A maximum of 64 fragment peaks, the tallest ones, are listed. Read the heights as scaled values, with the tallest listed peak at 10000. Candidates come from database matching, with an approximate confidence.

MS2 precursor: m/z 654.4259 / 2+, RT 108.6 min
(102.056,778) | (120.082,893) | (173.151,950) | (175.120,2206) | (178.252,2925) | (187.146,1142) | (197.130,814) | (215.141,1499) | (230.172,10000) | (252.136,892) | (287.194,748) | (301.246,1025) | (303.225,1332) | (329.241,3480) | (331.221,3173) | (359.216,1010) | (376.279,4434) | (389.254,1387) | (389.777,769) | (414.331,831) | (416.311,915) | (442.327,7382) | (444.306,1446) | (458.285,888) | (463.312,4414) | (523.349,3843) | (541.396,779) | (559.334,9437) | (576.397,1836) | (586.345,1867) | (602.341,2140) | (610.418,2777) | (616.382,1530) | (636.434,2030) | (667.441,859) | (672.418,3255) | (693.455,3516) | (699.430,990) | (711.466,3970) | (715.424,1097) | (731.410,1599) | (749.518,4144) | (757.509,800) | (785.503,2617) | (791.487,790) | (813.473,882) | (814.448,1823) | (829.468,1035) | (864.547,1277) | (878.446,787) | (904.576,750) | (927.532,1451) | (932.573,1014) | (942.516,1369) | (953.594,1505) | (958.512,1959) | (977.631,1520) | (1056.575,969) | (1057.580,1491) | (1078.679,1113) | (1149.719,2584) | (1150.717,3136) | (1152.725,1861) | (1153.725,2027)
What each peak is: 376.279 = y(1); 523.349 = y(2); 636.434 = y(3); 749.518 = y(4); 864.547 = y(5); 977.631 = y(6); 331.221 = b(1); 444.306 = b(2); 559.334 = b(3); 672.418 = b(4); 785.503 = b(5); 932.573 = b(6); 303.225 = a(1); 416.311 = a(2); 757.509 = a(5); 904.576 = a(6); 120.082 = Imm-F; 230.172 = whole tag
Suggested sequence: (+229.16)-TIDLLFK(+229.16), high
Theoretical neutral mass: 1306.8266 Da | Matched intensity: 40% | Organism: Desulfitobacterium hafniense

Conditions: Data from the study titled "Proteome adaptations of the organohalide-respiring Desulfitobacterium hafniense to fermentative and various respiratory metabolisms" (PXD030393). Sample organism: Desulfitobacterium hafniense DCB-2. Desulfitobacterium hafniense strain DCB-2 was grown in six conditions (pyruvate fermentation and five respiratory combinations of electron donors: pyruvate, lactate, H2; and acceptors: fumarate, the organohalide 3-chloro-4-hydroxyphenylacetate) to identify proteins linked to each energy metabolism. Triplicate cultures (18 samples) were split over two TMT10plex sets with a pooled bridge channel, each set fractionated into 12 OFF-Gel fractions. Sample conditions: strain: DCB-2; material: cells; extract: OFF-Gel peptide fraction; fraction: 02. Peptides were generated by digestion with trypsin. The spectra come from Orbitrap Fusion Lumos, and fragmentation was by HCD.